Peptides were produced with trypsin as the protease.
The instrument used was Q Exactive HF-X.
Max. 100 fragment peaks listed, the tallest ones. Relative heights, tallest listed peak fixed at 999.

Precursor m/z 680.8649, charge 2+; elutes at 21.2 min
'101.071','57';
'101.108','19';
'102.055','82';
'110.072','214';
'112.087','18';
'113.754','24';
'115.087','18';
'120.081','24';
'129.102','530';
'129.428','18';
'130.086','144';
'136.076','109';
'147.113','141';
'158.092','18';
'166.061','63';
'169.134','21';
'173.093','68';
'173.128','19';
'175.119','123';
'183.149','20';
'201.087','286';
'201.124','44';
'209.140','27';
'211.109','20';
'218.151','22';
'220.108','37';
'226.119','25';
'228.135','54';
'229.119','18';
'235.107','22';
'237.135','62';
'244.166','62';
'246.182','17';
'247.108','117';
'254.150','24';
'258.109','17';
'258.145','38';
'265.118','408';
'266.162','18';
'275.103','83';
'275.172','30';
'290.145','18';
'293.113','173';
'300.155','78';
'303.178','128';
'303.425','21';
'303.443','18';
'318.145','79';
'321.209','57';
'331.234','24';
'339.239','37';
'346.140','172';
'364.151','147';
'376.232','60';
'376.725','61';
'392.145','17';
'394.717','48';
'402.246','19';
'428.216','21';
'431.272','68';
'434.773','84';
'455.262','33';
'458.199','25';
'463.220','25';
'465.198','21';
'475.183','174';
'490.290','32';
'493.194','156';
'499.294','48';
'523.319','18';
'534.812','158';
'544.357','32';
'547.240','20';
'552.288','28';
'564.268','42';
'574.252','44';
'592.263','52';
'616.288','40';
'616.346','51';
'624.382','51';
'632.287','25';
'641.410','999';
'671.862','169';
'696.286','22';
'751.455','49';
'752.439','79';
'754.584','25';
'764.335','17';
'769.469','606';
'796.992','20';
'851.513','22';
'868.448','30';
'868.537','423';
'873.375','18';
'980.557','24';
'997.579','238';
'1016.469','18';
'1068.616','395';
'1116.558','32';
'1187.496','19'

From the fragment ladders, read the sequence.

Precursor m/z 680.8649 at 2+ works out to 1359.715 Da neutral mass.

We read the y series from the C-terminus, starting from water plus a proton (19.018):
y1 175.119: +156.101 = R
y? 303.178: +128.059 = possibly Q, or A + G (order not shown)
y? 431.272: +128.094 = K
y? 544.357: +113.085 = L/I
y? 641.410: +97.053 = P
y? 769.469: +128.059 = Q
y? 868.537: +99.068 = V
y? 997.579: +129.042 = E
y? 1068.616: +71.037 = A
Step from the final y ion to the whole peptide (MH+): 292.11 = possibly E + Y (order not shown)

Start at 1.007 (a proton) and follow the b series from the N-terminus:
b2 293.113: +292.106 = possibly E + Y (order not shown)
b3 364.151: +71.038 = A
b4 493.194: +129.043 = E
b5 592.263: +99.069 = V

Result: [gap 292.106]AEVQPLK[gap 128.059]R, incomplete where a mass is shown. I and L are not distinguished.

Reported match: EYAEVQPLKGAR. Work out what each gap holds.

EY accounts for the 292.106 gap (calc. 292.106).
GA accounts for the 128.059 gap (calc. 128.059).
Its calculated mass is 1359.715 Da, and the precursor gives 1359.715.

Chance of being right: 0.99
Fragment assignments: immonium Q 101.071; immonium K 101.108; a_1 102.055; immonium R-NH3 112.087; immonium Y 136.076; y_1-NH3 158.092; internal-AE-CO 173.093; y_1 175.119; internal-AE 201.087; internal-EV-CO 201.124; internal-EV-H2O 211.109; internal-QP 226.119; internal-VQ 228.135; internal-EV 229.119; internal-YA 235.107; a_2 265.118; b_2-H2O 275.103; b_2 293.113; internal-AEV 300.155; y_3 303.178; y_6++ 321.209; internal-PLK 339.239; b_3-H2O 346.140; b_3 364.151; y_7-NH3++ 376.725; internal-AEVQ 428.216; y_4 431.272; y_8++ 434.773; internal-YAEV 463.220; a_4 465.198; b_4-H2O 475.183; y_9-H2O++ 490.290; b_4 493.194; y_9++ 499.294; y_10++ 534.812; y_5 544.357; a_5 564.268; b_5-H2O 574.252; b_5 592.263; y_11++ 616.346; y_6-NH3 624.382; y_6 641.410; prec-H2O++ 671.862; y_7-NH3 752.439; y_7 769.469; y_8-NH3 851.513; y_8 868.537; y_9-NH3 980.557; y_9 997.579; y_10 1068.616